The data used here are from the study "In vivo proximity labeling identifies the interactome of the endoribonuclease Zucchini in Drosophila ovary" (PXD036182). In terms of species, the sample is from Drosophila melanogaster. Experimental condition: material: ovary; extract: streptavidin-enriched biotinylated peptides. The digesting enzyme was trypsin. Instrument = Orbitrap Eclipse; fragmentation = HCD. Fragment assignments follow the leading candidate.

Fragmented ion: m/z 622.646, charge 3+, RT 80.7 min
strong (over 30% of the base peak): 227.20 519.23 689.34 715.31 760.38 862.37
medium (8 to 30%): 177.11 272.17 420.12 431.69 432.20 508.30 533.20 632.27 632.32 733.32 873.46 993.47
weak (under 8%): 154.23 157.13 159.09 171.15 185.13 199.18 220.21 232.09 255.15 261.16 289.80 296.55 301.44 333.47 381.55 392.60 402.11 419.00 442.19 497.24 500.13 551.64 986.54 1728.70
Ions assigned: 272.17 = y2 +PR; 432.20 = y3 +C(cam); 519.23 = y4 +S; 632.32 = y5 +I; 689.34 = y6 +G; 760.38 = y7 +A; 873.46 = y8 +L; 986.54 = y9 +L; 420.12 = b3 +(cam)-DSC(cam); 533.20 = b4 +L; 632.27 = b5 +V; 733.32 = b6 +T; 993.47 = b8 +FL; 255.15 = y2-NH3; 402.11 = b3-H2O; 715.31 = b6-H2O; 862.37 = b7-H2O; 232.09 = a2; 157.13 = internal LA-CO; 185.13 = internal LA; 261.16 = internal FL
Candidate: (cam)-DSC(cam)LVTFLLAGISC(cam)PR
Confidence: more likely than not
Precursor neutral mass: 1864.916 Da